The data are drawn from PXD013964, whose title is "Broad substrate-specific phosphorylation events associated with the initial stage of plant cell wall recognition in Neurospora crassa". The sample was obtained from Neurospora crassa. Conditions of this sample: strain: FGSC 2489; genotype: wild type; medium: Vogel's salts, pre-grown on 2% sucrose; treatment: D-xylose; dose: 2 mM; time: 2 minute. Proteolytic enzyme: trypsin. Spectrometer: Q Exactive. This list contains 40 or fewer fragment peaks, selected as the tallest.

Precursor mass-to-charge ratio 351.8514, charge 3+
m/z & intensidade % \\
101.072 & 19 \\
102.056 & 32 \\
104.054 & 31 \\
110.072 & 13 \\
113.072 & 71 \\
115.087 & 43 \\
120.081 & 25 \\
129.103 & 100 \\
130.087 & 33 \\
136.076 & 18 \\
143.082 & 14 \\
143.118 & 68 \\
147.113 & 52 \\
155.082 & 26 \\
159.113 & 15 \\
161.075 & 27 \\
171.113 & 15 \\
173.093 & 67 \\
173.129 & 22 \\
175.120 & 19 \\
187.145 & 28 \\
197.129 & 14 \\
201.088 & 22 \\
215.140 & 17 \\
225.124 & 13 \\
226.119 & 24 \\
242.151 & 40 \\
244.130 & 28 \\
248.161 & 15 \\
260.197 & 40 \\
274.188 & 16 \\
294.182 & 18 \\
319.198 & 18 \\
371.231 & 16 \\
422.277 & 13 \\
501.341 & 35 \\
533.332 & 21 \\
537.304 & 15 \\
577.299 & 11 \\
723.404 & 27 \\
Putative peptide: AAGMSVDKFK
Confidence: 99%
Mods: none; Precursor mass error: -0.1 ppm; Share of listed intensity explained: 33%; Cleavages seen: 6 of 9; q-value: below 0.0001; Taxon: Neurospora crassa; Observed mass: 1052.532 Da; Residues whose order the peaks leave open: G3-M4, S5-V6
Fragment matches: imm M (104.054); a2 (115.087); imm F (120.081); y1-H2O (129.103); y1-NH3 (130.087); b2 (143.082); y1 (147.113); y2 (294.182); y3 (422.277); y4 (537.304); y6 (723.404)